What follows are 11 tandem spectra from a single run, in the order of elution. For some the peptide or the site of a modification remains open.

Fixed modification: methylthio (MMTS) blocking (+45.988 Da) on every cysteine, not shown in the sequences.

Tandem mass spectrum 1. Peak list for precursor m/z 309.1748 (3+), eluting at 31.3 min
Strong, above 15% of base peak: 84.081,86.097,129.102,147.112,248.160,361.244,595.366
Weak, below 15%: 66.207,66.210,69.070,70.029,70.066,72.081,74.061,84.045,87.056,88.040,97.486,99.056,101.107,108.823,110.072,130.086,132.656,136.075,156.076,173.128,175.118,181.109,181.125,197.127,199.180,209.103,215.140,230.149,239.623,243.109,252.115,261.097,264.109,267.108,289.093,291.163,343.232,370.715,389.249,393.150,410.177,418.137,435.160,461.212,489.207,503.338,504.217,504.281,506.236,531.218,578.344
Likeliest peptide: NAHEILTK
P(correct): 85%
Fragment annotation: 74.061 is y(1)^2; 84.045 is imm E-18; 84.081 is imm K-17; 86.097 is imm L/I; 87.056 is a(1); 101.107 is imm K; 110.072 is imm H; 129.102 is y(1)-18; 130.086 is y(1)-17; 147.112 is y(1); 181.109 is int. AH-28; 181.125 is y(3)^2; 197.127 is int. LT-18; 209.103 is int. AH; 215.140 is int. LT; 230.149 is y(2)-18; 248.160 is y(2); 267.108 is int. HE; 343.232 is y(3)-18; 361.244 is y(3); 370.715 is y(6)^2; 435.160 is b(4)-17

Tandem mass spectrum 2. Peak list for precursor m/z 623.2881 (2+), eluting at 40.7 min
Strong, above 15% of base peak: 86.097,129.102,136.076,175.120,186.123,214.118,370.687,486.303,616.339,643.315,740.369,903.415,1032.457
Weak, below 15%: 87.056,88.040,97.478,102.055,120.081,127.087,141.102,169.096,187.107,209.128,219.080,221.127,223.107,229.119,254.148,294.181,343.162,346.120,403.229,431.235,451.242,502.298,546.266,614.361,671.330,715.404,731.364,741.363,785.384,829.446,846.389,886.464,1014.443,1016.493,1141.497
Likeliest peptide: NVEGDDNVVER
P(correct): 99%
Fragment annotation: 87.056 is a(1); 88.040 is imm D; 102.055 is imm E; 175.120 is y(1); 186.123 is a(2); 214.118 is b(2); 229.119 is int. VE; 343.162 is b(3); 403.229 is y(3); 502.298 is y(4); 616.339 is y(5); 731.364 is y(6); 846.389 is y(7); 903.415 is y(8); 1014.443 is y(9)-18; 1032.457 is y(9)

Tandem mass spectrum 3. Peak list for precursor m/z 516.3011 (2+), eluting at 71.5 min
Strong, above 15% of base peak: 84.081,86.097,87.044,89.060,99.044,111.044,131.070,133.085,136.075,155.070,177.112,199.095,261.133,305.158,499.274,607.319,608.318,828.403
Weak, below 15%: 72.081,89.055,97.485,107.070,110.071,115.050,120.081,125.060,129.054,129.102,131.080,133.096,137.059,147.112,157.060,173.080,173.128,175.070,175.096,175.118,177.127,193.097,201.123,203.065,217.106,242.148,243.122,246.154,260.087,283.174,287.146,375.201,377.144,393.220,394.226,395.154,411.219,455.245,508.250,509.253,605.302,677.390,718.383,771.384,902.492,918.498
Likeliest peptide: LSILSHYAK
P(correct): 90%
Fragment annotation: 84.081 is imm K-17; 86.097 is imm L/I; 110.071 is imm H; 129.102 is y(1)-18; 136.075 is imm Y; 147.112 is y(1); 173.128 is a(2); 201.123 is b(2); 605.302 is y(5); 718.383 is y(6); 918.498 is y(8)

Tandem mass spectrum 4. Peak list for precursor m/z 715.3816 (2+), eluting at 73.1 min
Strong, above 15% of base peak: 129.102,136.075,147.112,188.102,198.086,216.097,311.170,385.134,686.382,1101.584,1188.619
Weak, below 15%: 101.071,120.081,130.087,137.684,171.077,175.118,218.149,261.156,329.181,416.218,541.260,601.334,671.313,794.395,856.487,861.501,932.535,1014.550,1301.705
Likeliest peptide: NTISGTGIPTGGINK
P(correct): 90%
Fragment annotation: 129.102 is y(1)-18; 130.087 is y(1)-17; 147.112 is y(1); 188.102 is a(2); 198.086 is b(2)-18; 216.097 is b(2); 261.156 is y(2); 311.170 is b(3)-18; 329.181 is b(3); 686.382 is y(7); 856.487 is y(9); 1014.550 is y(11); 1101.584 is y(12)

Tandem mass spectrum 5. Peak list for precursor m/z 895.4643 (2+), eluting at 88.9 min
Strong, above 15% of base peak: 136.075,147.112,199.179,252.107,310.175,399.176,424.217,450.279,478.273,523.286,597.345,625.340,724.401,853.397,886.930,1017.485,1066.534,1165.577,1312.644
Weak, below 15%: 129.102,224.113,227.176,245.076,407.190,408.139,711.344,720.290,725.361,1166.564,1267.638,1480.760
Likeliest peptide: LINHFVNVESNVNYK
P(correct): 99%
Fragment annotation: 129.102 is y(1)-18; 136.075 is imm Y; 147.112 is y(1); 199.179 is a(2); 224.113 is int. NH-28; 227.176 is b(2); 252.107 is int. NH; 310.175 is y(2); 399.176 is int. NHF; 407.190 is y(3)-17; 424.217 is y(3); 450.279 is a(4); 478.273 is b(4); 523.286 is y(4); 597.345 is a(5); 625.340 is b(5); 724.401 is b(6); 725.361 is y(12)^2; 853.397 is y(7); 1066.534 is y(9); 1165.577 is y(10); 1267.638 is b(11); 1312.644 is y(11); 1480.760 is b(13)

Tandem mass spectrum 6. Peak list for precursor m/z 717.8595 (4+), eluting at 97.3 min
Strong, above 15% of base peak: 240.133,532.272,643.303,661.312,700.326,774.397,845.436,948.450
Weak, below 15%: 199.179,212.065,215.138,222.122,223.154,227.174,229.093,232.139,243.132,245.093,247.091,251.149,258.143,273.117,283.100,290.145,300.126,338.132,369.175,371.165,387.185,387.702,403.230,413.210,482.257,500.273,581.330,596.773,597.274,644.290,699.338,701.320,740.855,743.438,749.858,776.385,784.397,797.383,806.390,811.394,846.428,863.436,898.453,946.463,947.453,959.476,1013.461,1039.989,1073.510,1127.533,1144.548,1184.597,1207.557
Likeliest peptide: EKEIVSSHESKEDIIANNAIEEIDR
P(correct): 99%
Fragment annotation: 199.179 is int. II-28; 215.138 is int. EI-28; 227.174 is int. II; 229.093 is int. NN; 240.133 is b(2)-18; 243.132 is int. EI; 258.143 is b(2); 273.117 is y(2)-17; 290.145 is y(2); 300.126 is int. ANN; 369.175 is b(3)-18; 371.165 is int. ANNA; 387.185 is b(3); 387.702 is y(6)^2; 403.230 is y(3); 413.210 is int. IANN; 482.257 is b(4)-18; 500.273 is b(4); 532.272 is y(4); 581.330 is b(5)-18; 643.303 is y(5)-18; 644.290 is y(5)-17; 661.312 is y(5); 699.338 is y(18)^3; 740.855 is b(13)-18^2; 749.858 is b(13)^2; 774.397 is y(6); 797.383 is b(14)-18^2; 806.390 is b(14)^2; 845.436 is y(7); 863.436 is y(15)-17^2; 898.453 is b(16)^2; 946.463 is b(17)-18^2; 959.476 is y(8); 1039.989 is y(18)-17^2; 1073.510 is y(9); 1127.533 is y(10)-17; 1144.548 is y(10)

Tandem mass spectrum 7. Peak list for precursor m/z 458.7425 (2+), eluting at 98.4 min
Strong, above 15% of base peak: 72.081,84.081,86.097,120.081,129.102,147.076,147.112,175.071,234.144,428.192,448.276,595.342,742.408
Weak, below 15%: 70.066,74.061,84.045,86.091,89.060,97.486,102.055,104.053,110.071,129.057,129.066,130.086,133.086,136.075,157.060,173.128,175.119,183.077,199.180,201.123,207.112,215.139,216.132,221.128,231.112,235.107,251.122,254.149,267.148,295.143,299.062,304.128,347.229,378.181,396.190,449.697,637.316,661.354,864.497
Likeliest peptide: SSFFTLSK
P(correct): 99%
Fragment annotation: 74.061 is imm T; 84.081 is imm K-17; 86.097 is imm L/I; 120.081 is imm F; 129.102 is y(1)-18; 130.086 is y(1)-17; 147.076 is a(2); 147.112 is y(1); 157.060 is b(2)-18; 173.128 is int. LS-28; 175.071 is b(2); 201.123 is int. LS; 207.112 is int. SF-28; 215.139 is int. TL; 216.132 is y(2)-18; 234.144 is y(2); 235.107 is int. SF; 267.148 is int. FF-28; 295.143 is int. FF; 304.128 is b(3)-18; 347.229 is y(3); 378.181 is int. FFT-18; 396.190 is int. FFT; 448.276 is y(4); 595.342 is y(5); 742.408 is y(6)

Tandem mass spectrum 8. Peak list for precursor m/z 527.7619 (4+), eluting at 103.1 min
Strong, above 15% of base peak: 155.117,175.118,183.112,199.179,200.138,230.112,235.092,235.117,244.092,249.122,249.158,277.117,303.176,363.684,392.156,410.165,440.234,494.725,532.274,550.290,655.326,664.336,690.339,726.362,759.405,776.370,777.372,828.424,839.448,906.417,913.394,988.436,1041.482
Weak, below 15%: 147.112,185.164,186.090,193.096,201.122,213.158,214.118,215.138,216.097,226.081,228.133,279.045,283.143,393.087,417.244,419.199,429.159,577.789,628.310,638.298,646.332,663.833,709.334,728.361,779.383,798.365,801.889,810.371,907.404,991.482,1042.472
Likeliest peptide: TQLYFEATLKDEHDLER
P(correct): 99%
Fragment annotation: 175.118 is y(1); 230.112 is b(2); 417.244 is y(3); 532.274 is y(4); 577.789 is y(9)^2; 628.310 is y(10)^2; 655.326 is y(11)-17^2; 663.833 is y(11)^2; 728.361 is y(12)^2; 798.365 is y(6); 801.889 is y(13)^2; 913.394 is y(7); 1041.482 is y(8)
Another precursor seems to contribute: NLPHTTLVNECIAQSHQR, 4+, precursor 527.51. Ions: 228.133 is b(2); 303.176 is y(2); 440.234 is y(3); 664.336 is b(6); 726.362 is y(6); 839.448 is y(7); 988.436 is y(8)

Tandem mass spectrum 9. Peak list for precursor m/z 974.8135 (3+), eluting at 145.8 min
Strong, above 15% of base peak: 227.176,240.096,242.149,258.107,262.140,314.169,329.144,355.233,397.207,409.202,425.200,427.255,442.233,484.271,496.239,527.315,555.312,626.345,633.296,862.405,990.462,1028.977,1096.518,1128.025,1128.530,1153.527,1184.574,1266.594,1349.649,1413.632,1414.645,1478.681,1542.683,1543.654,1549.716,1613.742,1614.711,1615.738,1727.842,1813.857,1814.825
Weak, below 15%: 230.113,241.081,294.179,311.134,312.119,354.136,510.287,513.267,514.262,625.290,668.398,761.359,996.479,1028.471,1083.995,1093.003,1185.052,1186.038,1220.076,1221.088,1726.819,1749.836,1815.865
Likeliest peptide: LIQEALAQGNASLAEM[+15.9949]IYQTQHSFDK
P(correct): 99%
Fragment annotation: 227.176 is b(2); 230.113 is int. QT; 240.096 is int. QE-18; 242.149 is int. IQ; 258.107 is int. QE; 262.140 is y(2); 311.134 is int. QEA-18; 314.169 is int. EAL; 329.144 is int. QEA; 355.233 is b(3); 409.202 is y(3); 484.271 is b(4); 496.239 is y(4); 527.315 is a(5); 555.312 is b(5); 625.290 is y(10)-17^2; 633.296 is y(5); 668.398 is b(6); 761.359 is y(6); 862.405 is y(7); 990.462 is y(8); 996.479 is y(18)-64^2; 1028.471 is y(18)^2; 1028.977 is y(18)^2+i; 1083.995 is y(19)-17^2; 1128.025 is y(20)^2; 1128.530 is y(20)^2+i; 1153.527 is y(9); 1184.574 is y(21)^2; 1220.076 is y(22)^2; 1266.594 is y(10); 1349.649 is y(11)-64; 1413.632 is y(11); 1414.645 is y(11)+i; 1478.681 is y(12)-64; 1542.683 is y(12); 1549.716 is y(13)-64; 1613.742 is y(13); 1726.819 is y(14); 1749.836 is y(15)-64; 1813.857 is y(15)

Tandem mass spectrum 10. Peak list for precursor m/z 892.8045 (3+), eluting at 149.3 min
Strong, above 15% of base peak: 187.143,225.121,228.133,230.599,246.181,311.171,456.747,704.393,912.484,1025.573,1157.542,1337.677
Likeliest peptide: TRNDLIAGAIGGTVGTM[+15.9949]LNTPFDVVK
P(correct): 60%
Fragment annotation: 228.133 is int. LN; 246.181 is y(2); 456.747 is b(9)^2; 704.393 is y(6); 912.484 is b(9); 1025.573 is b(10); 1337.677 is y(12)

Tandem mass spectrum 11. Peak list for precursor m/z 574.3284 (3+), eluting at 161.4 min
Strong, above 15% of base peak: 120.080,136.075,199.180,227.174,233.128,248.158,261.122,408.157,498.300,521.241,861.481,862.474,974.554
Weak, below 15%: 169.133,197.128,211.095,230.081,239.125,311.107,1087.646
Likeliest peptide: ILPYM[+15.9949]ILSYLHLTK
P(correct): 90%
Fragment annotation: 136.075 is imm Y; 199.180 is a(2); 227.174 is b(2); 233.128 is int. PY-28; 248.158 is y(2); 261.122 is int. PY; 408.157 is int. PYM[+15.9949]; 498.300 is y(4); 521.241 is int. LPYM[+15.9949]; 861.481 is y(7); 974.554 is y(8); 1087.646 is y(9)

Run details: The analysed material came from Saccharomyces cerevisiae. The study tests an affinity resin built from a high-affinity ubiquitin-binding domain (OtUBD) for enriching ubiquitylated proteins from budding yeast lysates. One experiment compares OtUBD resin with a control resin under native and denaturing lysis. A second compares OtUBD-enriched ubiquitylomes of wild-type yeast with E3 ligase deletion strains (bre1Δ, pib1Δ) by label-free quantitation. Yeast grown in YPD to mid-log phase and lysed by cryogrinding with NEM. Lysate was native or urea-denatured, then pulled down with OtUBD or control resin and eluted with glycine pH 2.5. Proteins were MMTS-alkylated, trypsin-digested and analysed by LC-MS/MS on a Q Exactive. Recorded for this sample: material: whole cell lysate, affinity pulldown eluate; medium: YPD; time: mid-exponential phase. Protease: trypsin. For these measurements the instrument was Q Exactive.